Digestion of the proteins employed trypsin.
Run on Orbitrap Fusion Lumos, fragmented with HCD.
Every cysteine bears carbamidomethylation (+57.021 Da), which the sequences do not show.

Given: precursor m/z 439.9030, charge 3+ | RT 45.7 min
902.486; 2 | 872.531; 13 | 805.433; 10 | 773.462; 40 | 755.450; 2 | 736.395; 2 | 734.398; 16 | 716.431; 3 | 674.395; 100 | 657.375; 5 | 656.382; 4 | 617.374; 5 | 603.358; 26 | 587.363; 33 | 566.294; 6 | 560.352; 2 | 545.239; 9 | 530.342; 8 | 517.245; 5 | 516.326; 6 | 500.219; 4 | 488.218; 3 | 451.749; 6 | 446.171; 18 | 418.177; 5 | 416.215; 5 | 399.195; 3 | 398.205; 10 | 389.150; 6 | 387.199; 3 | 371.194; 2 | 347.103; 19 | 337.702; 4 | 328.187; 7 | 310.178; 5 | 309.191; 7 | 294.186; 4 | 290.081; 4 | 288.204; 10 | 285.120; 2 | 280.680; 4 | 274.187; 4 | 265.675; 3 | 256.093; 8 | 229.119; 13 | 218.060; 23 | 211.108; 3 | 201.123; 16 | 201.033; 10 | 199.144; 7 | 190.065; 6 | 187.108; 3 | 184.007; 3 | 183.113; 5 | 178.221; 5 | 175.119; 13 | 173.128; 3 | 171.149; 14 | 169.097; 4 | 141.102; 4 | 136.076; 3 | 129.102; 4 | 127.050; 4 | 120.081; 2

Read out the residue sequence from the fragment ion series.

Precursor: m/z 439.9030; charge: 3+; neutral mass: 1316.687 Da.

y ladder, starting at 19.018 for water plus a proton, read from the C-terminus:
y1 175.119: +156.101 = R
y2 288.204: +113.085 = L/I
y? 530.342: +242.138 = a mass that would fit E + L/I, or K + N
y? 587.363: +57.021 = G
y? 674.395: +87.032 = S
y? 773.462: +99.067 = V
y? 872.531: +99.069 = V
MH+ minus the last y ion: 445.16 = a gap, left open

b ladder, starting at 1.007 for a proton, read from the N-terminus:
b2 218.060: +217.053 = a mass that would fit C(+57.02) + G
b3 347.103: +129.043 = E
b4 446.171: +99.068 = V
b5 545.239: +99.068 = V

Combined: {217.053}EVVVSG{242.138}LR. These steps give only the mass of each gap. Mass does not tell L from I, so L stands for either.

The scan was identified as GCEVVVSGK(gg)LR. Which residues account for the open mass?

GC(cam) weighs 217.052, for the gap of 217.053.
K(gg) weighs 242.138, for the gap of 242.138.
Whole peptide: calculated 1316.687 Da, measured 1316.687.

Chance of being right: 99%
Annotated peaks: 175.119 = y1; 288.204 = y2; 530.342 = y3; 265.675 = y3^2+; 587.363 = y4; 294.186 = y4^2+; 674.395 = y5; 337.702 = y5^2+; 773.462 = y6; 872.531 = y7; 218.060 = b2; 347.103 = b3; 446.171 = b4; 545.239 = b5; 656.382 = y5-H2O; 657.375 = y5-NH3; 755.450 = y6-H2O; 190.065 = a2; 418.177 = a4; 517.245 = a5; 169.097 = int VS-H2O; 171.149 = int VV-CO; 187.108 = int VS; 199.144 = int VV; 201.123 = int EV-CO; 211.108 = int EV-H2O; 229.119 = int EV; 290.081 = int CE; 310.178 = int EVV-H2O; 328.187 = int EVV; 387.199 = int SGK(gg); 389.150 = int CEV; 488.218 = int CEVV